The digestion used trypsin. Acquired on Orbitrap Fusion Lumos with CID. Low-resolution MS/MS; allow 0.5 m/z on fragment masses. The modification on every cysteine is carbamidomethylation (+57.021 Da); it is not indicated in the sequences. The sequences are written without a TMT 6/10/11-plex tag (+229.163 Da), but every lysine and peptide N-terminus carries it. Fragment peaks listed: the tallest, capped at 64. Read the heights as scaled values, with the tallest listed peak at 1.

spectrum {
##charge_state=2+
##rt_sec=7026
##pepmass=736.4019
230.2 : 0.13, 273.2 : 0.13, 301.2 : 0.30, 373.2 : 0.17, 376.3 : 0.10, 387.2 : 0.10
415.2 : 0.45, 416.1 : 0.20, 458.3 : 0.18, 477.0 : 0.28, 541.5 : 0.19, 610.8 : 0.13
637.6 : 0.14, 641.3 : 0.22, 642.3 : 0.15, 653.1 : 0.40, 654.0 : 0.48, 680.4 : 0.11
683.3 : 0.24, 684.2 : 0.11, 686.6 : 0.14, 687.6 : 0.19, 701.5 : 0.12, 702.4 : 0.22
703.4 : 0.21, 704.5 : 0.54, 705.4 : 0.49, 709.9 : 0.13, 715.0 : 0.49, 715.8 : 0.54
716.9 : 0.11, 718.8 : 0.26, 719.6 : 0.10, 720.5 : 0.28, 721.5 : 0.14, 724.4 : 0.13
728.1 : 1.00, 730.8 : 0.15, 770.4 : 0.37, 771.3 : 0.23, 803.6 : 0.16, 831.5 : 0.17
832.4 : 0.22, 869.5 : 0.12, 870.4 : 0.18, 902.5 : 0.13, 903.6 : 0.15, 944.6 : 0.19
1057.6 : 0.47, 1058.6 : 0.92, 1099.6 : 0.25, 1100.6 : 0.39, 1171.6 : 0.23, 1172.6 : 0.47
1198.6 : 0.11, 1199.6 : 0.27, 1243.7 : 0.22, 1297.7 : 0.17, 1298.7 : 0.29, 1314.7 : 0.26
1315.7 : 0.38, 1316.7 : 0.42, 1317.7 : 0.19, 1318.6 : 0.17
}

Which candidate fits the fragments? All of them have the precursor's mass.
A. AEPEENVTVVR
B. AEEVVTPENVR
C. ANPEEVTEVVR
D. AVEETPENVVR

C (ANPEEVTEVVR). Counting the matched b and y ions gives 7 for A, 5 for B, 14 for C and 6 for D.

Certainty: near certain
Explained peaks: 273.2 [a1]; 301.2 [b1]; 373.2 [y3]; 387.2 [a2]; 415.2 [b2]; 641.3 [b4]; 702.4 [y6]; 770.4 [b5]; 771.3 [b5 isotope]; 831.5 [y7]; 869.5 [b6]; 1057.6 [y9]; 1099.6 [b8]; 1171.6 [y10]; 1198.6 [b9]; 1297.7 [b10]